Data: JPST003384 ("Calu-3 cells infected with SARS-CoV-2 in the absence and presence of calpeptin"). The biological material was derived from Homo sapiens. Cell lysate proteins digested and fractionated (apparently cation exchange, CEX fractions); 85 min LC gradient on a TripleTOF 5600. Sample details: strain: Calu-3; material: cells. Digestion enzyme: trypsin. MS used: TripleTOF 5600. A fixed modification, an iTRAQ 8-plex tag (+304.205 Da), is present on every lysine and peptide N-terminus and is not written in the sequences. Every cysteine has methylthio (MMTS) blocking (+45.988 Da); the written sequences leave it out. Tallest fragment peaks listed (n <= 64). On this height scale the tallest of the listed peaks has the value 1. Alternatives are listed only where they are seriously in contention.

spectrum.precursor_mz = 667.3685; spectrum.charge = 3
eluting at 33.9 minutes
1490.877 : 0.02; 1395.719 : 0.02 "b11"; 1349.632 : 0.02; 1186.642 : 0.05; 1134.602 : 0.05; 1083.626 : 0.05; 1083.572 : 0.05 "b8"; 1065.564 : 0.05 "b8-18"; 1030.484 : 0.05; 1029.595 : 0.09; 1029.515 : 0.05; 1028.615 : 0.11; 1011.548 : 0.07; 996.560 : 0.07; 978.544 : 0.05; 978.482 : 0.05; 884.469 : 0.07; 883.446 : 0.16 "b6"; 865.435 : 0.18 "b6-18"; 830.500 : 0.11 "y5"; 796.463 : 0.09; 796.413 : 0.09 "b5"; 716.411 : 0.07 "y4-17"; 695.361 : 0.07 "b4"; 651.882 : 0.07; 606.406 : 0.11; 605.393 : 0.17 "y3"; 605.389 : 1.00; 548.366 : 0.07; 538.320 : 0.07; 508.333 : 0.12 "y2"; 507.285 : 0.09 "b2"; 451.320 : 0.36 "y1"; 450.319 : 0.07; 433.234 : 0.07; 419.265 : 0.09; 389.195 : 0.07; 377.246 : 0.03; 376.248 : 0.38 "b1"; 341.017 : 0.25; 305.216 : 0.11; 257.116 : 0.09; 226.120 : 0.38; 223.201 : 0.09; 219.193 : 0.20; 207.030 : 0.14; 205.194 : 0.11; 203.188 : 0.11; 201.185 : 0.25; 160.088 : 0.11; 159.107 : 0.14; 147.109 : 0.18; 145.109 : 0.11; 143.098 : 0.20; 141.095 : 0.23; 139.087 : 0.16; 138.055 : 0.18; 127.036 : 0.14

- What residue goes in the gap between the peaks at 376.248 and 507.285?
  Observed 131.037, residue mass 131.040, matched to methionine (M).

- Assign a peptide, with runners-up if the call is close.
  AMSTTSISSPQPGK
ID confidence: confident

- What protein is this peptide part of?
  Drebrin-like protein (DBNL, Q9UJU6), residues 267 to 280.

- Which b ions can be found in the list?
  b1, b2, b4, b5, b6, b8 and b11.